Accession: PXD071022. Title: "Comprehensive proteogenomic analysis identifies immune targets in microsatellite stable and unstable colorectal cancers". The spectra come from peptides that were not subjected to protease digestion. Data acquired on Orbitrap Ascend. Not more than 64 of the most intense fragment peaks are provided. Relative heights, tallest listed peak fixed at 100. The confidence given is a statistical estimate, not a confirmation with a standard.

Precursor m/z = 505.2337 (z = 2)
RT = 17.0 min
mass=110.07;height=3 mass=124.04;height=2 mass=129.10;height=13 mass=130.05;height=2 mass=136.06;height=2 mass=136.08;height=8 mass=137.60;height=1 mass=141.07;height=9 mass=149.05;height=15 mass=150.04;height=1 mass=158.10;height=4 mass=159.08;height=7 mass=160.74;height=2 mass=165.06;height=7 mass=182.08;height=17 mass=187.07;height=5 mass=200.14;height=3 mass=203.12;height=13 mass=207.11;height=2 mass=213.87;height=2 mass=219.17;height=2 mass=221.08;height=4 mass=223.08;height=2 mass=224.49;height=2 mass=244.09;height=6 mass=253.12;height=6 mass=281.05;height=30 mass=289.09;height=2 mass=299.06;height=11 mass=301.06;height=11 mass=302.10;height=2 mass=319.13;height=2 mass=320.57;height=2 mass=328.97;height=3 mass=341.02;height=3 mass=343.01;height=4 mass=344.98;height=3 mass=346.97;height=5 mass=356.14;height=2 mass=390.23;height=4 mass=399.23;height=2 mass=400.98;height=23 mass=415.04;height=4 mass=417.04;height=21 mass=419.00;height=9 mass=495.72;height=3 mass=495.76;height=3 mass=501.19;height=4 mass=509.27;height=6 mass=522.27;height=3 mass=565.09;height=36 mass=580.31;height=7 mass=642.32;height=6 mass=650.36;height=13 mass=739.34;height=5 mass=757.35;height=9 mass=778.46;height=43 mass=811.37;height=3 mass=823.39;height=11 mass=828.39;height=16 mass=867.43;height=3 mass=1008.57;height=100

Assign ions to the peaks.
182.08: y1, 253.12: y2, 509.27: y4, 580.31: y5, 823.39: y7, 187.07: b2, 302.10: b3, 501.19: b5, 757.35: b7, 828.39: b8, 739.34: b7-18, 159.08: a2, 136.08: immonium Y

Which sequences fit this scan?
{"GEDQAKQAY": "near certain"}

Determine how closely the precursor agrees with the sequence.
From the calculated m/z, 505.2329, an error of +1.6 ppm follows.

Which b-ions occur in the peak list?
b2, b3, b5, b7 and b8.